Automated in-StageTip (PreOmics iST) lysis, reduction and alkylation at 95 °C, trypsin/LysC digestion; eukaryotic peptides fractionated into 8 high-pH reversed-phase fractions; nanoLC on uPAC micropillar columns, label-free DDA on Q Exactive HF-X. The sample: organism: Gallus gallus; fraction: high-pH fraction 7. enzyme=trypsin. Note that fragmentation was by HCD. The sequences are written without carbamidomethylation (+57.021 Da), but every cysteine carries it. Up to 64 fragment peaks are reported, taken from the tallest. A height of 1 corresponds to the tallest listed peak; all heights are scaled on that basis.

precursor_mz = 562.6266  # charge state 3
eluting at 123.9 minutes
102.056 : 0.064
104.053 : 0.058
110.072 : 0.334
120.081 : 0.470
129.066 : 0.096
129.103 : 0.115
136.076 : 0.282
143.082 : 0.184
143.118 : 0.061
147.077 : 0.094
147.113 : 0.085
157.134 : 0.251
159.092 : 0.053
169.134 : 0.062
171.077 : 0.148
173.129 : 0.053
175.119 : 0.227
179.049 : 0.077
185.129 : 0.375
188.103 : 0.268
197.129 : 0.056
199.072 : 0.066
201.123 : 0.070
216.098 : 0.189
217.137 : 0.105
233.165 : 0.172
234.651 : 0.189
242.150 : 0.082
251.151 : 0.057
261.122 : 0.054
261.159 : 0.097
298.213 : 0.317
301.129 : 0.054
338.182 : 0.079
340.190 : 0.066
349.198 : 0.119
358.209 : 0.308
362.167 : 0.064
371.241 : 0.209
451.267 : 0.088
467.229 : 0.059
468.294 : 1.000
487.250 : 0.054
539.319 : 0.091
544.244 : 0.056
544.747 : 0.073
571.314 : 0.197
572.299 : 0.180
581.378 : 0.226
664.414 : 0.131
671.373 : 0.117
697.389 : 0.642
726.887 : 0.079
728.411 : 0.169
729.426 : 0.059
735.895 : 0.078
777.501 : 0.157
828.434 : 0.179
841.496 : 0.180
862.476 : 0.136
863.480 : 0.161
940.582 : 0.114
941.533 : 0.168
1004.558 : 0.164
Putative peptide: NTESIHYLM[+15.9949]LPPVR (confident, 99%)
PTMs: oxidation on M9
Molecular formula: C75H120N20O22S
Monoisotopic mass: 1684.8607 Da
Intensity explained: 50%
Backbone bonds with an ion: 10 of 13
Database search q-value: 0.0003
Species: Gallus gallus
Precursor neutral mass: 1684.858 Da
Stretches of unproven order: N1-T2, S4-I5, P12-V13
Fragment assignments: Imm-E (102.056), Imm-M (104.053), Imm-H (110.072), Imm-Y (136.076), internal PV-28 (169.134), internal SI-28 (173.129), y1 (175.119), a2 (188.103), internal PV (197.129), b2-17 (199.072), internal SI (201.123), b2 (216.098), y4(2+) (234.651), internal IH (251.151), internal HY (301.129), internal SIH (338.182), y3 (371.241), y4-17 (451.267), internal ESIH (467.229), y4 (468.294), y9-64(2+) (539.319), b9-18(2+) (544.244), b9-18(2+) isotope (544.747), y9(2+) (571.314), y5 (581.378), y6-64 (664.414), y11(2+) (671.373), y12-18(2+) (726.887), y6 (728.411), y12(2+) (735.895), y7-64 (777.501), y7 (841.496), y8 (1004.558)
Probably mixed in: ALLMPLEPNK, charge 2, m/z 563.32; its peaks: y1 (147.113), b2 (185.129), b3 (298.213), y3 (358.209), y4 (487.250), y6 (697.389), y7 (828.434)